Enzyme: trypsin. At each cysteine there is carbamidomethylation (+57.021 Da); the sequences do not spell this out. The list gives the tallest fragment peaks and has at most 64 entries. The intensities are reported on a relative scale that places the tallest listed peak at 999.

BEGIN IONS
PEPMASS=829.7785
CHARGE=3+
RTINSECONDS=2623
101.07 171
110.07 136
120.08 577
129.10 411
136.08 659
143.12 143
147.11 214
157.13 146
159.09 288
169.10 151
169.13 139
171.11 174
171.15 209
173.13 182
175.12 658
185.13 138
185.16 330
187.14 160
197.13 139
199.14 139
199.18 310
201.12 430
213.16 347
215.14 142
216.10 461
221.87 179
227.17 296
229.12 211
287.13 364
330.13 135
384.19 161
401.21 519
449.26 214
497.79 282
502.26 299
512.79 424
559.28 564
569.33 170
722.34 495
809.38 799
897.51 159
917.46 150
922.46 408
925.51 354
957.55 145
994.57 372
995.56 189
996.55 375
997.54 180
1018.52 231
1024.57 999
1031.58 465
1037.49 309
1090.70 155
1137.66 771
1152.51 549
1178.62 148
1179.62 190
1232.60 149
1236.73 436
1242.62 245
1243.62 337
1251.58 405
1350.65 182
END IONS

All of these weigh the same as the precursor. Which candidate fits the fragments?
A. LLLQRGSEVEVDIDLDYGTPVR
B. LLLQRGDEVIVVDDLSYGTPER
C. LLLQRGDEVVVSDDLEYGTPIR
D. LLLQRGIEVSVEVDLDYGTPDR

Answer: B
Matched fragment ions of the b and y series: 4 for A, 18 for B, 5 for C and 2 for D.

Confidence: almost certain, 99%
Fragment matches: y1 at 175.12 | y3 at 401.21 | y4 at 502.26 | y5 at 559.28 | y6 at 722.34 | y7 at 809.38 | y8 at 922.46 | y9 at 1037.49 | y10 at 1152.51 | y11 at 1251.58 | y12 at 1350.65 | b2 at 227.17 | b8 at 925.51 | b9 at 1024.57 | b9^2+ at 512.79 | b10 at 1137.66 | b10^2+ at 569.33 | b11 at 1236.73 | y2-NH3 at 287.13 | y3-NH3 at 384.19 | a2 at 199.18 | a8 at 897.51 | int(VV-CO) at 171.15 | int(LS-CO) at 173.13 | int(VI-CO) at 185.16 | int(VV) at 199.14 | int(LS) at 201.12 | int(VI) at 213.16 | int(EV) at 229.12 | int(VDD) at 330.13 | imm(Q) at 101.07 | imm(Y) at 136.08